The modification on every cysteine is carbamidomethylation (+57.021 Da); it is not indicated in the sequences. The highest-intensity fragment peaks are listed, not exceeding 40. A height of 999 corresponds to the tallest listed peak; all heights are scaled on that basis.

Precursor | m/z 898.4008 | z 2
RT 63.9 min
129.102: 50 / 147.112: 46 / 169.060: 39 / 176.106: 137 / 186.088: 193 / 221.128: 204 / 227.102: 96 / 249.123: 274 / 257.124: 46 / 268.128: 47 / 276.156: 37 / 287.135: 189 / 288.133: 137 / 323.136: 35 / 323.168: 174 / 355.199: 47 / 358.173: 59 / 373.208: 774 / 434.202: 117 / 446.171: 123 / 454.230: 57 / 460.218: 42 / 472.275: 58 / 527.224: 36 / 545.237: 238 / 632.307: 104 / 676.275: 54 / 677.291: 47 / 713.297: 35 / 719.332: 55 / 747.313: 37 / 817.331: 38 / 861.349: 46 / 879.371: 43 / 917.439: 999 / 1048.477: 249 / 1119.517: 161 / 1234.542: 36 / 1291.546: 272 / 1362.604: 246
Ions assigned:
y8	917.439
y3	373.208
b2	249.123
y9	1048.477
y13	1362.604
b6-NH3	545.237
a2	221.128
int. GQ	186.088
int. TGQ	287.135
y10	1119.517
b3-H2O	288.133
int. PTSC	446.171
b4	434.202
y5	632.307
int. PE	227.102
int. TGQA	358.173
y4	472.275
y6	719.332
y1-H2O	129.102
y3-H2O	355.199
b7	677.291
b9-H2O	861.349
y1	147.112
int. GQA	257.124
b9	879.371
y2	276.156
y11	1234.542
Rank 1: FTGQAGN[Deamidated]AMPTSCVPEK
P(correct): 99%
Alternative assignments: none
Molecular formula: C75H118N20O27S2
Matched intensity: 82%
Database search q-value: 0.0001
From protein: UMOD/GP2/OIT3-like D8C domain-containing protein (NEMVEDRAFT_v1g239786, A7RPI5)
Residues: 83-99
Neutral mass: 1794.787 Da

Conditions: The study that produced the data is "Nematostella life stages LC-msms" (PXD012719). Sample organism: Nematostella vectensis. The sample was digested using trypsin. Instrument and fragmentation method: Q Exactive, HCD.